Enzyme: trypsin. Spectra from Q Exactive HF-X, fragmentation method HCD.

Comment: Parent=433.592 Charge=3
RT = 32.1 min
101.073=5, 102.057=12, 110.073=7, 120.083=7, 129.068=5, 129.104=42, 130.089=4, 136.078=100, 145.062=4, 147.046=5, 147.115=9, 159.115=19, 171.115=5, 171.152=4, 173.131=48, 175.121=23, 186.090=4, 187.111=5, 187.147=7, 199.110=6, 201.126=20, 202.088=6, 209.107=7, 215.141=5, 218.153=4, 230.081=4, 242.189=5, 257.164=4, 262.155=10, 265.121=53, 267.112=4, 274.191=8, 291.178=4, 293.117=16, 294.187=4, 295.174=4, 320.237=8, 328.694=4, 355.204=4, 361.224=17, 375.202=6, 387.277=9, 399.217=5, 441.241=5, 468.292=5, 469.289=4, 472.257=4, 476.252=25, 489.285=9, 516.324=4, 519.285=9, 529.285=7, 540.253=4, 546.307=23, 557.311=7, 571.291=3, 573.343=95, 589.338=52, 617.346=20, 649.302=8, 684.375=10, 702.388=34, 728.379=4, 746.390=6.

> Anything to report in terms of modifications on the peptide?
No modification to report.

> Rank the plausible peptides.
IKPTLEAGQSVR, probability 99%

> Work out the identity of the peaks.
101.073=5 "immonium Q", 102.057=12 "immonium E", 110.073=7 "?", 120.083=7 "?", 129.068=5 "?", 129.104=42 "?", 130.089=4 "?", 136.078=100 "?", 145.062=4 "?", 147.046=5 "?", 147.115=9 "?", 159.115=19 "?", 171.115=5 "?", 171.152=4 "?", 173.131=48 "?", 175.121=23 "y1", 186.090=4 "?", 187.111=5 "?", 187.147=7 "?", 199.110=6 "?", 201.126=20 "?", 202.088=6 "?", 209.107=7 "?", 215.141=5 "?", 218.153=4 "?", 230.081=4 "?", 242.189=5 "b2", 257.164=4 "y2-NH3", 262.155=10 "?", 265.121=53 "?", 267.112=4 "?", 274.191=8 "y2", 291.178=4 "?", 293.117=16 "?", 294.187=4 "?", 295.174=4 "?", 320.237=8 "?", 328.694=4 "?", 355.204=4 "?", 361.224=17 "y3", 375.202=6 "?", 387.277=9 "?", 399.217=5 "?", 441.241=5 "?", 468.292=5 "?", 469.289=4 "?", 472.257=4 "y4-NH3", 476.252=25 "?", 489.285=9 "y4", 516.324=4 "?", 519.285=9 "?", 529.285=7 "?", 540.253=4 "?", 546.307=23 "y5", 557.311=7 "?", 571.291=3 "?", 573.343=95 "?", 589.338=52 "?", 617.346=20 "y6", 649.302=8 "?", 684.375=10 "?", 702.388=34 "?", 728.379=4 "y7-H2O", 746.390=6 "y7".
Another precursor seems to contribute: YEGEIVR (2+), giving b2 293.117, y3 387.277, y4 516.324, y5 573.343, y6 702.388